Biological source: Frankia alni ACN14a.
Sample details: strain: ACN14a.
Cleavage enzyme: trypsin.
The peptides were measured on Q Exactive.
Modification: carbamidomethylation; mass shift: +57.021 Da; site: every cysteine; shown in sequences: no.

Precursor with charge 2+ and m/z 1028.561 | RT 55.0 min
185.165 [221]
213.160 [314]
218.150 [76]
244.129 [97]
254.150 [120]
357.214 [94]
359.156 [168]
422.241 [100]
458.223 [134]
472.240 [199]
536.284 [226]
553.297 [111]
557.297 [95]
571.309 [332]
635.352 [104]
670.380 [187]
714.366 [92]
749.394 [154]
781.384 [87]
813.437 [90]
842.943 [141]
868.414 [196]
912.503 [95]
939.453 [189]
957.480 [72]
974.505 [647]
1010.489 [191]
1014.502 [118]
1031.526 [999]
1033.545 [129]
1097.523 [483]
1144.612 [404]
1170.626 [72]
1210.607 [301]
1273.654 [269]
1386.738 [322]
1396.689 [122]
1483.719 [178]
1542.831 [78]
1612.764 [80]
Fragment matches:
* 218.15 = y2+
* 422.24 = y4+
* 536.28 = y5+
* 635.35 = y6+
* 749.39 = y7+
* 974.51 = y10+
* 1031.53 = y11+
* 1144.61 = y12+
* 1273.65 = y13+
* 1386.74 = y14+
* 1542.83 = y16+
* 213.16 = b2+
* 571.31 = b6+
* 670.38 = b7+
* 912.50 = b9+
* 957.48 = y10-NH3+
* 1014.50 = y11-NH3+
* 553.30 = b6-H2O+
* 185.17 = a2+
* 244.13 = internal-SGV
* 357.21 = internal-SGVL
* 359.16 = internal-VDSG
Peptide call: IVVDSGVLELGPGANVNGFAK
ID confidence: 99%
Competing matches: none
PTMs: none
Molecular formula: C92H150N24O29
Monoisotopic mass: 2055.1001 Da
Bond coverage: 13 of 20
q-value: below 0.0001
Protein: Acetyltransferase (FRAAL1247, Q0RRB2)
Organism: Frankia alni
Neutral mass: 2055.107 Da
Further peaks fit a co-eluting peptide: ASLATESWLSAASFQETTR (2+, m/z 1028.50): y6+ 781.38, y7+ 868.41, y8+ 939.45, y9+ 1010.49, y10+ 1097.52, y11+ 1210.61, y12+ 1396.69, y13+ 1483.72, y14+ 1612.76